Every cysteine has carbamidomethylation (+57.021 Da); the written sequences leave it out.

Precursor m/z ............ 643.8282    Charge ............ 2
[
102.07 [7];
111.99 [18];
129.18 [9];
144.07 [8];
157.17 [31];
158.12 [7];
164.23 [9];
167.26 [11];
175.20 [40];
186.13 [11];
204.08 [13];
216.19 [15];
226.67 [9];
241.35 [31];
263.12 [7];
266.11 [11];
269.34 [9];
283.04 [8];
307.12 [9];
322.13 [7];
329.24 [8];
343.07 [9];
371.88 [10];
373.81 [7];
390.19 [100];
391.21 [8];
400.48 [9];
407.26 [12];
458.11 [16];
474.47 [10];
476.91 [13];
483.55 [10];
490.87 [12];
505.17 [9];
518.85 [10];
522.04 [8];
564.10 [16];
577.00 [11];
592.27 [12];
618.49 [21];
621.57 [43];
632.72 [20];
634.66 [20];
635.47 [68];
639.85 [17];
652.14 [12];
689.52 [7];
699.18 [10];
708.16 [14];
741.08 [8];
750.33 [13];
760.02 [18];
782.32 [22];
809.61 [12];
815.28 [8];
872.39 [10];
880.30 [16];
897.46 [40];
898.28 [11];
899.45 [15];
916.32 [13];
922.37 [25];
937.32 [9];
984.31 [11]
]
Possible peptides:
1. RTITYFDSQR [firm]
Molecular formula: C56H87N17O18
Theoretical neutral mass: 1285.6415 Da
Mass error: +0.3 ppm
Share of listed intensity explained: 31%
Bond coverage: 7 of 9
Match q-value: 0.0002
Neutral mass: 1285.642 Da
Residues whose order the peaks leave open: R1-I3
Fragment annotation:
175.20: y1
390.19: y3
505.17: y4
652.14: y5
815.28: y6
916.32: y7
782.32: b6
897.46: b7
984.31: b8
157.17: y1-H2O
129.18: a1
391.21: y3 isotope
898.28: b7 isotope

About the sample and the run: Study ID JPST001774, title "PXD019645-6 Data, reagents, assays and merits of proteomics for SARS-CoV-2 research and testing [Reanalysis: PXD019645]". Proteins were proteolysed with trypsin. Tandem mass spectra were obtained on Orbitrap Fusion Lumos. The fragment scans are low resolution (about ±0.5 m/z).